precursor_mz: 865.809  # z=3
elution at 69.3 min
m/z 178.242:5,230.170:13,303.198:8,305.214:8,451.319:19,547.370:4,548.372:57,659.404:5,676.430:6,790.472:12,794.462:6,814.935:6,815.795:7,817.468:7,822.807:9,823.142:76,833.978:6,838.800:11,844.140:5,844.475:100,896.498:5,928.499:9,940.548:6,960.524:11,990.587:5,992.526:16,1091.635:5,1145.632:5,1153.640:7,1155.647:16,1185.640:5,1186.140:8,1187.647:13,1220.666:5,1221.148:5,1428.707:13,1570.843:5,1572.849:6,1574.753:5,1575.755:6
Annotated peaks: cleaved tag = 305.214, y1 = 451.319, y2 = 548.372, y3-NH3 = 659.404, y3 = 676.430, y4 = 790.472, parent-CH4SO 3+ = 844.475, y6 = 990.587, y7 = 1091.635
First choice: [+304.2071]-M[+15.9949]AEM[+15.9949]RPPLIETSINQPK[+304.2071]
Posterior probability: 90%
Modifications: a TMTpro tag on the N-terminus, oxidation on M1, oxidation on M4 and a TMTpro tag on K17 | Calculated mass: 2594.4057 Da | Backbone bonds with an ion: 6 of 16 | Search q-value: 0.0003 | From protein: Erbin (ERBIN, Q96RT1) | Taxon: Homo sapiens | Precursor neutral mass: 2594.405 Da

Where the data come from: Organism of origin: Homo sapiens. Sample conditions: strain: GSC456; material: glioblastoma stem cells; health: glioblastoma; fraction: 04. Digested with trypsin. Tandem mass spectra were obtained on Orbitrap Fusion Lumos by means of HCD fragmentation.